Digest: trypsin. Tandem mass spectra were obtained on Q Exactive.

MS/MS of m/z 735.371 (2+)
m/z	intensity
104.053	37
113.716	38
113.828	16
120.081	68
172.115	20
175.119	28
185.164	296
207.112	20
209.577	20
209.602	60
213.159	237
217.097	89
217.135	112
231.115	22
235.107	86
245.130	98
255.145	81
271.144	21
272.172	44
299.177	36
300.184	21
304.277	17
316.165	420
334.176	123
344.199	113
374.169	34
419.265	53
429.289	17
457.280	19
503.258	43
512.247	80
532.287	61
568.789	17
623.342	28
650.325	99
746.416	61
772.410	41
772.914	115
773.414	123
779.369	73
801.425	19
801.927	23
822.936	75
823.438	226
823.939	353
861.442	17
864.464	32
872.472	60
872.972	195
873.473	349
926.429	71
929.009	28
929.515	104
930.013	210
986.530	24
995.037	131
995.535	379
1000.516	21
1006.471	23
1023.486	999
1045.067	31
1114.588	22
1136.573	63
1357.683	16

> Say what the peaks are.
- y9+, 1023.486
- b3-H2O+, 316.165
- b3+, 334.176
- y6+, 650.325
- b2-H2O+, 217.097
- b2+, 235.107
- y2-NH3+, 255.145
- y9++, 512.247
- y7+, 779.369
- y8+, 926.429
- Imm-F, 120.081
- y10+, 1136.573
- y2+, 272.172
- y5+, 503.258
- internal-PFE, 374.169
- y1+, 175.119
- a2+, 207.112
- y10++, 568.789

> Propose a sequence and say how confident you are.
FSVIPFEFGSSPR
Confidence: confident
Probable second peptide in the scan: LVMLVTGIENIRDTIPYPR, charge 3, m/z 734.08; its peaks: b2+ 213.159, b3+ 344.199, b4+ 457.280, y4+ 532.287, y6+ 746.416, y7+ 861.442